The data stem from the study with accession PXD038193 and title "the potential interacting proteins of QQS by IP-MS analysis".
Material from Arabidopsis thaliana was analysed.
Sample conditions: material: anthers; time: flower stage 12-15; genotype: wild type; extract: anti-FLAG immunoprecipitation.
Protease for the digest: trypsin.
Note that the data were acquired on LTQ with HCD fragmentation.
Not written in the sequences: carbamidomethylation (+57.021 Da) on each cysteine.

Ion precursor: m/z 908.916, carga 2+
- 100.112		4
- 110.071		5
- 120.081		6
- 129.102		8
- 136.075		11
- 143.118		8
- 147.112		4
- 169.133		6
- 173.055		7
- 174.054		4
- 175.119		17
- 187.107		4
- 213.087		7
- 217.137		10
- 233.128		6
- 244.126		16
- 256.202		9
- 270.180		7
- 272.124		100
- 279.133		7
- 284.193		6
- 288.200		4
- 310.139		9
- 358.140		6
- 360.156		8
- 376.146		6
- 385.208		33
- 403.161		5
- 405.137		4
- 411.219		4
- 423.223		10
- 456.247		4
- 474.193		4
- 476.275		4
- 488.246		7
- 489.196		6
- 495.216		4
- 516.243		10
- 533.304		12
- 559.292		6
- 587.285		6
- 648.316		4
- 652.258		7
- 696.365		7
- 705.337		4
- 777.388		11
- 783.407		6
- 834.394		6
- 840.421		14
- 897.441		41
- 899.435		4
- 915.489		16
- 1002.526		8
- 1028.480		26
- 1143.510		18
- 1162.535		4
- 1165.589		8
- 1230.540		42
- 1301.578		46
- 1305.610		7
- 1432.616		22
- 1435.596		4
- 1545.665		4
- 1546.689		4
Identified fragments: 175.12 is y1; 288.20 is y2; 533.30 is y5; 696.37 is y6; 840.42 is y8; 897.44 is y9; 1028.48 is y10; 1143.51 is y11; 1230.54 is y12; 1301.58 is y13; 1432.62 is y14; 173.06 is b2; 272.12 is b3; 385.21 is b4; 516.24 is b5; 587.29 is b6; 244.13 is a3; 559.29 is a6; 270.18 is internal-GVL; 136.08 is imm. Y
Call: DGVLMASDMGGSYGSTLR (0.99)
Mods: none
Theoretical neutral mass: 1815.8131 Da
Explained intensity: 62%
Bonds covered: 13 of 17
Observed mass: 1815.817 Da